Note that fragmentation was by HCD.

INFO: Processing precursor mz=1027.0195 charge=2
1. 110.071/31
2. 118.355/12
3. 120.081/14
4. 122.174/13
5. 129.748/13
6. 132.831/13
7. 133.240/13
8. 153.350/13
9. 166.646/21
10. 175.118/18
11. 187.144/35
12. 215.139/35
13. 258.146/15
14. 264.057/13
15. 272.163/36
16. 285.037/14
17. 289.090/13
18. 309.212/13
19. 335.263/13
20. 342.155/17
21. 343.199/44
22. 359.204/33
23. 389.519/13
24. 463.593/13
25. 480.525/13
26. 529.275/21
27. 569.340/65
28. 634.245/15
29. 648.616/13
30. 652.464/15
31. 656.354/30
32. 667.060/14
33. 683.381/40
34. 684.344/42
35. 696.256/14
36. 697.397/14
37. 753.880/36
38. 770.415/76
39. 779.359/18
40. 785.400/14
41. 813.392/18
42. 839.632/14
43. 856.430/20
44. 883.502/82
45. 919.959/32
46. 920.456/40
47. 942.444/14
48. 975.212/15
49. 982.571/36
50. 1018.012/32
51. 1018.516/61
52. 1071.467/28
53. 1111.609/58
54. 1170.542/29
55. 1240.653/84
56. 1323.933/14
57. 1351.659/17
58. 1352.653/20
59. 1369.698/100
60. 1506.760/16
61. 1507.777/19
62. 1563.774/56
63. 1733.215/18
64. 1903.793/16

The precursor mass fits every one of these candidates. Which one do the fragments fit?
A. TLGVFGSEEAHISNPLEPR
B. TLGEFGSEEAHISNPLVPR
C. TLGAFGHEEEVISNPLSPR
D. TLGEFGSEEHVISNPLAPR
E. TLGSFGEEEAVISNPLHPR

Choice C, TLGAFGHEEEVISNPLSPR.

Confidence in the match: 0.99
Peak identities: 110.071 = Imm-H | 120.081 = Imm-F | 175.118 = y1 | 187.144 = a2 | 215.139 = b2 | 272.163 = b3 | 342.155 = internal-FGH | 343.199 = b4 | 359.204 = y3 | 529.275 = b6-18 | 569.340 = y5 | 656.354 = a7 | 683.381 = y6 | 684.344 = b7 | 753.880 = y13^2+ | 770.415 = y7 | 813.392 = b8 | 883.502 = y8 | 919.959 = y17^2+ | 920.456 = y17^2+ isotope | 942.444 = b9 | 982.571 = y9 | 1018.012 = prec-18^2+ | 1018.516 = prec-17^2+ | 1071.467 = b10 | 1111.609 = y10 | 1170.542 = b11 | 1240.653 = y11 | 1352.653 = b13-18 | 1369.698 = y12 | 1506.760 = y13 | 1563.774 = y14